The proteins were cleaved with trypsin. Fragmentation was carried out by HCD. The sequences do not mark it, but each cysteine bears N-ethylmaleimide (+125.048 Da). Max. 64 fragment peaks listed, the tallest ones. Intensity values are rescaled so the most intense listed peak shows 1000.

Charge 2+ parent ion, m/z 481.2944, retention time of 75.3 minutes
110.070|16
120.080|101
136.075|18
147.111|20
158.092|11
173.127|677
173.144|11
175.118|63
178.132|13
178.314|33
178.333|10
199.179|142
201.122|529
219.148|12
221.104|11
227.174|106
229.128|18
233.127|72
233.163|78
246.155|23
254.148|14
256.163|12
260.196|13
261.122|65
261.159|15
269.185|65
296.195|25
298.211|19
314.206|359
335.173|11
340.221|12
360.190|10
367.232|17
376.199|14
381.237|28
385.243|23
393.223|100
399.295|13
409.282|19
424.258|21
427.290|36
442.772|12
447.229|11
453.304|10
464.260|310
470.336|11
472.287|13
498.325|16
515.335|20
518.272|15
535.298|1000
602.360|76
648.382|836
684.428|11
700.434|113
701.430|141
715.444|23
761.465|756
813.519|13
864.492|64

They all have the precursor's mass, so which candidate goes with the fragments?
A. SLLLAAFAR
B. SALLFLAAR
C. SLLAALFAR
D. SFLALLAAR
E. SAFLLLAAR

Answer: A

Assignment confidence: 0.99
Peak assignments:
mz,ion
175.12,y1
246.16,y2
393.22,y3
464.26,y4
535.30,y5
648.38,y6
761.47,y7
381.24,y7²⁺
201.12,b2
314.21,b3
427.29,b4
498.33,b5
158.09,y1-NH3
229.13,y2-NH3
376.20,y3-NH3
447.23,y4-NH3
518.27,y5-NH3
296.20,b3-H2O
409.28,b4-H2O
173.13,a2
399.30,a4
472.29,parent-H2O²⁺
199.18,int LL-CO
227.17,int LL
256.16,int LAA
298.21,int LLA
120.08,imm. F